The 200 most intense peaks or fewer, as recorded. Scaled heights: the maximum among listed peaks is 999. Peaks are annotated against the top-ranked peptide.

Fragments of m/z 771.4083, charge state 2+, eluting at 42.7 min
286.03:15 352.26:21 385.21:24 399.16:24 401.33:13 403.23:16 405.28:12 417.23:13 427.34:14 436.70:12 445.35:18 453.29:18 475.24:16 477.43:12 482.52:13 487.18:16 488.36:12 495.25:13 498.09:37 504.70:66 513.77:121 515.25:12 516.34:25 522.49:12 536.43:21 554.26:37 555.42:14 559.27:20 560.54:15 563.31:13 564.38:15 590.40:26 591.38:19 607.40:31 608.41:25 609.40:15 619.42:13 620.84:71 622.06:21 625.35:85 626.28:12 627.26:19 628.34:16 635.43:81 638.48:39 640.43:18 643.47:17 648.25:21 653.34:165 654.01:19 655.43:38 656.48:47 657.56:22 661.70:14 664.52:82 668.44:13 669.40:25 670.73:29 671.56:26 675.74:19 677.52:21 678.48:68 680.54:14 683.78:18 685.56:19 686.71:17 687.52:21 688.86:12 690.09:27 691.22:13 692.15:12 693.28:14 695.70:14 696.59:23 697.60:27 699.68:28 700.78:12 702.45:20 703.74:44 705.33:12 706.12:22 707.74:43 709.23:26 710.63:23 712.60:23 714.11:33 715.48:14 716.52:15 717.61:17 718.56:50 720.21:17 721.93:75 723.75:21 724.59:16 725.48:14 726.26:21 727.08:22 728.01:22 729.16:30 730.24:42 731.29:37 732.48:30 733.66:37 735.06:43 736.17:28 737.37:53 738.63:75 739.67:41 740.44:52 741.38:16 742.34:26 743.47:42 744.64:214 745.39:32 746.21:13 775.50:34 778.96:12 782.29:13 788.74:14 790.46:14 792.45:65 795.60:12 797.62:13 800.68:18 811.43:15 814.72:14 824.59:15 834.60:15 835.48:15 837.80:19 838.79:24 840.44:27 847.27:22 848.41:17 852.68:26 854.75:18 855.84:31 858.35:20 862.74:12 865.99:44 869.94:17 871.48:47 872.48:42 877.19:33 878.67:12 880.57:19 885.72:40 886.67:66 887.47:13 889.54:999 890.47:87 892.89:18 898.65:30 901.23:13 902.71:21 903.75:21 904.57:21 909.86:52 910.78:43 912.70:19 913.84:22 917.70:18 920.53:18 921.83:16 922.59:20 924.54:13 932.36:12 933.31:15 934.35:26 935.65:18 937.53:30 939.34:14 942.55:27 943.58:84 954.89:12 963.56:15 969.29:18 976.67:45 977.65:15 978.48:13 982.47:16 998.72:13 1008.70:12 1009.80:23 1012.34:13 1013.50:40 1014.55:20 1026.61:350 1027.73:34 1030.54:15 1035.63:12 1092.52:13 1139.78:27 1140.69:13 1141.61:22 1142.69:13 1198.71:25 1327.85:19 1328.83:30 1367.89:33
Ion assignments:
mz,ion
678.48,y5
792.45,y6
889.54,y7
1026.61,y8
513.77,y8^2+
516.34,b5
653.34,b6
1141.61,b10
385.21,b4-H2O
635.43,b6-H2O
625.35,a6
890.47,y7 M+1
1027.73,y8 M+1
1142.69,b10 M+1
Peptide call: VSDTIHPNNYLIR
Match confidence: 99%
PTMs: none; Theoretical neutral mass: 1540.7998 Da; Backbone bonds with an ion: 5 of 12; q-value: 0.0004; Protein: Plakophilin-4 (Pkp4, Q68FH0); Taxon: Mus musculus

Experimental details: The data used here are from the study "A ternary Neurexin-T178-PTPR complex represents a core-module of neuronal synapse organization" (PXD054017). Species in the dataset: Mus musculus and Rattus norvegicus. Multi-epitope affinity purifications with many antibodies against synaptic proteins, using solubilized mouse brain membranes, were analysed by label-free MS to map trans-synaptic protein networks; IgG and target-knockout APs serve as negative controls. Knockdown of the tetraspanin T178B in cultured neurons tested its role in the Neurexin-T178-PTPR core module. The sample: material: brain membrane fraction; treatment: affinity purification with anti-RTN4R; method: Orbitrap Elite, CID top10. Protease used: trypsin. Fragment tolerance: 0.5 m/z.